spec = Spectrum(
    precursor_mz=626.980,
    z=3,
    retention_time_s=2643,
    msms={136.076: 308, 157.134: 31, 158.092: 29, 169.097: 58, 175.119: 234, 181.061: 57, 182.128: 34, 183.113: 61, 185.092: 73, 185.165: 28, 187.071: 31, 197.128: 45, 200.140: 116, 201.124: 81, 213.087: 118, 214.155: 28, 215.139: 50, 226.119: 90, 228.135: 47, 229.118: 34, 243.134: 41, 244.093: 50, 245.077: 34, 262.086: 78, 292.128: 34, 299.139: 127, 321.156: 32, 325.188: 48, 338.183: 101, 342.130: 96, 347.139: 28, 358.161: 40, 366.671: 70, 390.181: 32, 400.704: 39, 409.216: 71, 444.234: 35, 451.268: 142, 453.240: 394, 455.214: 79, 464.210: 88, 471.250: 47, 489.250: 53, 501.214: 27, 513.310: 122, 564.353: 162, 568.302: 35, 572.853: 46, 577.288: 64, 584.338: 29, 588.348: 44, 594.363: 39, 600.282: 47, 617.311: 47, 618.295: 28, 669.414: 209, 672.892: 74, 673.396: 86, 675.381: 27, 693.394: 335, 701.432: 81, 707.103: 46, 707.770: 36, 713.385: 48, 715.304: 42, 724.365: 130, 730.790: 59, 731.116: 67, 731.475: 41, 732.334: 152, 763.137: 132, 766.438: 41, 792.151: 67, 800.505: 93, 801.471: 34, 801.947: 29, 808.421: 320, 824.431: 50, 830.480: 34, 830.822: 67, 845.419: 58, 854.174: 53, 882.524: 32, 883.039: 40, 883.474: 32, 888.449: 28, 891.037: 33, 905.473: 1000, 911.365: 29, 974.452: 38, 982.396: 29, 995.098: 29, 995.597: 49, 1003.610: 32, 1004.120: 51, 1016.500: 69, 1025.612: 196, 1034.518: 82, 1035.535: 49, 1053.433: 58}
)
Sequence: NM[+15.9949]KVQDLEPDELLYR [very high, 99%]
Chemical formula: C81H131N21O28S | Theoretical neutral mass: 1877.9193 Da | Stretches of unproven order: N1-M2
Explained peaks: 175.119 is y1, 338.183 is y2, 451.268 is y3, 564.353 is y4, 693.394 is y5, 808.421 is y6, 905.473 is y7, 453.240 is y7++, 1034.518 is y8, 262.086 is b2, 390.181 is b3, 489.250 is b4, 617.311 is b5, 732.334 is b6, 366.671 is b6++, 845.419 is b7, 158.092 is y1-NH3, 321.156 is y2-NH3, 675.381 is y5-H2O, 888.449 is y7-NH3, 444.234 is y7-H2O++, 1016.500 is y8-H2O, 600.282 is b5-NH3, 715.304 is b6-NH3, 358.161 is b6-NH3++, 185.092 is PD-CO internal, 200.140 is VQ-CO internal, 201.124 is DL-CO internal, 213.087 is PD internal, 215.139 is LE-CO internal, 228.135 is VQ internal, 229.118 is DL internal, 243.134 is LE internal, 244.093 is QD internal, 245.077 is DE internal, 342.130 is EPD internal, 455.214 is DLEP internal, 568.302 is PDELL internal, 136.076 is imm Y

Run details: The origin of the sample is Frankia alni ACN14a. The sample: strain: ACN14a. Enzymatic digestion was performed using trypsin. Acquisition instrument: Q Exactive.